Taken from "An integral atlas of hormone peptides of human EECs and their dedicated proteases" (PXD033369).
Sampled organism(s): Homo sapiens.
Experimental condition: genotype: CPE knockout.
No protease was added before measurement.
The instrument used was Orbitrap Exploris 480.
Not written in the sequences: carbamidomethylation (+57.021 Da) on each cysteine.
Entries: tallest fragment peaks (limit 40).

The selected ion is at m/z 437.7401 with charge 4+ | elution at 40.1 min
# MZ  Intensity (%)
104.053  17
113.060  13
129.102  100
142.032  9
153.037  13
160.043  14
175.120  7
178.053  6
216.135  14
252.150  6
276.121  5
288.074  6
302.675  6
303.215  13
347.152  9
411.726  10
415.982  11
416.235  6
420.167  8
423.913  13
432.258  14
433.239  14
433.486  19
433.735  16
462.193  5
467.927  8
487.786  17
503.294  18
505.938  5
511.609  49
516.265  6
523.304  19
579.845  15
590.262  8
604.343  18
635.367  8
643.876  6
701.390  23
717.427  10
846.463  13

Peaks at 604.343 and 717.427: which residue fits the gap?
The interval measures 113.084 and matches leucine or isoleucine (L/I), residue mass 113.084.

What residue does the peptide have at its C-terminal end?
It is arginine (R).

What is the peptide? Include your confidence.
{"SKMDQLAKELTAEKR": "very strong, 99%"}

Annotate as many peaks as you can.
mz,ion
104.05,immonium M
175.12,y1
216.14,b2
252.15,y4++
302.68,y5++
303.22,y2
415.98,y14++++
416.24,y14++++ isotope
432.26,y3
433.24,p-H2O++++
433.49,p-NH3++++
433.74,p-NH3++++ isotope
467.93,y12+++
487.79,y8++
503.29,y4
511.61,y13+++
516.27,b9++
523.30,y9++
579.85,y10++
590.26,b5
604.34,y5
635.37,y11-NH3++
643.88,y11++
701.39,y12++
717.43,y6
846.46,y7